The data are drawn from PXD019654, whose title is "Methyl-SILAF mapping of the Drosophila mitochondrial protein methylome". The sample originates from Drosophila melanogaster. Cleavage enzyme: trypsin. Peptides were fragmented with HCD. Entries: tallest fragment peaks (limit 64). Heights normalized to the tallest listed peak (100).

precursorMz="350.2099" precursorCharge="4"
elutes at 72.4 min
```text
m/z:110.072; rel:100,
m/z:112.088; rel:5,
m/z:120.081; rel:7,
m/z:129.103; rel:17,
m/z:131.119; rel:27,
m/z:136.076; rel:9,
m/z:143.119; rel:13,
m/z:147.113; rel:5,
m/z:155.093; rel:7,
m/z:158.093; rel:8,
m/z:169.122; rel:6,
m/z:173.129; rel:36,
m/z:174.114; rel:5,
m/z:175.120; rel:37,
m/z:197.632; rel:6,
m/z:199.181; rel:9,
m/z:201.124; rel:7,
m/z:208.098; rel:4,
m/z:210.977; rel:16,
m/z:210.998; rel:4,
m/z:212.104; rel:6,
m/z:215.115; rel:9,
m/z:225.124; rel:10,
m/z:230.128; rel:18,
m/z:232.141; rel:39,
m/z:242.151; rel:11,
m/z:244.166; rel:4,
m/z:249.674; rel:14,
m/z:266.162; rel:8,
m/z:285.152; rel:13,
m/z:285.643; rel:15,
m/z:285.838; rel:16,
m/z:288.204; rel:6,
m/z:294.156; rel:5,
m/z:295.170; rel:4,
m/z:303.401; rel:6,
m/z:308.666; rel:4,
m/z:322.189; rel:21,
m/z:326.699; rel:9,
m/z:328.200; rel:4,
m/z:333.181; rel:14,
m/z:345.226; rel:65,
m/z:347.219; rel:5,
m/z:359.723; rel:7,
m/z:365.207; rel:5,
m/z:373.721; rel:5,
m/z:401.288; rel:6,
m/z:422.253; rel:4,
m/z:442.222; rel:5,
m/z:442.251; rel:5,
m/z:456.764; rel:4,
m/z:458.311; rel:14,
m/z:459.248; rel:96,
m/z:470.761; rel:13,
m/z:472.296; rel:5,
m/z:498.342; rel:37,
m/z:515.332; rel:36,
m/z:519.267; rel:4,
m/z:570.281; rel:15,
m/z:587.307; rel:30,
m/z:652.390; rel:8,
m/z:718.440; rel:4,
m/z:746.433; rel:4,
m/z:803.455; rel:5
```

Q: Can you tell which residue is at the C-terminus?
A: R = arginine.

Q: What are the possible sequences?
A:
* HKVGPNLHGLIGR | 0.99

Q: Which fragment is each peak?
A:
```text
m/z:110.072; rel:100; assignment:Imm-H,
m/z:112.088; rel:5; assignment:Imm-R-NH3,
m/z:120.081; rel:7; assignment:unassigned,
m/z:129.103; rel:17; assignment:unassigned,
m/z:131.119; rel:27; assignment:unassigned,
m/z:136.076; rel:9; assignment:unassigned,
m/z:143.119; rel:13; assignment:unassigned,
m/z:147.113; rel:5; assignment:unassigned,
m/z:155.093; rel:7; assignment:unassigned,
m/z:158.093; rel:8; assignment:y1-NH3,
m/z:169.122; rel:6; assignment:unassigned,
m/z:173.129; rel:36; assignment:unassigned,
m/z:174.114; rel:5; assignment:b3-H2O^2,
m/z:175.120; rel:37; assignment:y1,
m/z:197.632; rel:6; assignment:unassigned,
m/z:199.181; rel:9; assignment:unassigned,
m/z:201.124; rel:7; assignment:unassigned,
m/z:208.098; rel:4; assignment:unassigned,
m/z:210.977; rel:16; assignment:unassigned,
m/z:210.998; rel:4; assignment:unassigned,
m/z:212.104; rel:6; assignment:int(PN),
m/z:215.115; rel:9; assignment:y2-NH3,
m/z:225.124; rel:10; assignment:unassigned,
m/z:230.128; rel:18; assignment:unassigned,
m/z:232.141; rel:39; assignment:y2,
m/z:242.151; rel:11; assignment:unassigned,
m/z:244.166; rel:4; assignment:unassigned,
m/z:249.674; rel:14; assignment:unassigned,
m/z:266.162; rel:8; assignment:b2,
m/z:285.152; rel:13; assignment:unassigned,
m/z:285.643; rel:15; assignment:unassigned,
m/z:285.838; rel:16; assignment:unassigned,
m/z:288.204; rel:6; assignment:unassigned,
m/z:294.156; rel:5; assignment:unassigned,
m/z:295.170; rel:4; assignment:b8^3,
m/z:303.401; rel:6; assignment:unassigned,
m/z:308.666; rel:4; assignment:b6-NH3^2,
m/z:322.189; rel:21; assignment:unassigned,
m/z:326.699; rel:9; assignment:y6^2,
m/z:328.200; rel:4; assignment:y3-NH3,
m/z:333.181; rel:14; assignment:unassigned,
m/z:345.226; rel:65; assignment:y3,
m/z:347.219; rel:5; assignment:b3-H2O,
m/z:359.723; rel:7; assignment:unassigned,
m/z:365.207; rel:5; assignment:b7-NH3^2,
m/z:373.721; rel:5; assignment:b7^2,
m/z:401.288; rel:6; assignment:unassigned,
m/z:422.253; rel:4; assignment:b4,
m/z:442.222; rel:5; assignment:unassigned,
m/z:442.251; rel:5; assignment:b8^2,
m/z:456.764; rel:4; assignment:unassigned,
m/z:458.311; rel:14; assignment:y4,
m/z:459.248; rel:96; assignment:unassigned,
m/z:470.761; rel:13; assignment:b9^2,
m/z:472.296; rel:5; assignment:unassigned,
m/z:498.342; rel:37; assignment:unassigned,
m/z:515.332; rel:36; assignment:y5,
m/z:519.267; rel:4; assignment:int(PNLHG),
m/z:570.281; rel:15; assignment:unassigned,
m/z:587.307; rel:30; assignment:unassigned,
m/z:652.390; rel:8; assignment:y6,
m/z:718.440; rel:4; assignment:a7,
m/z:746.433; rel:4; assignment:b7,
m/z:803.455; rel:5; assignment:unassigned
```

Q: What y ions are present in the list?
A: y1, y2, y3, y4, y5 and y6.

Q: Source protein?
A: Cytochrome c-2 (Cyt-c-p, P84029), residues 31 to 43.

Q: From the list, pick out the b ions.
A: b2, b4, b7, b8 and b9.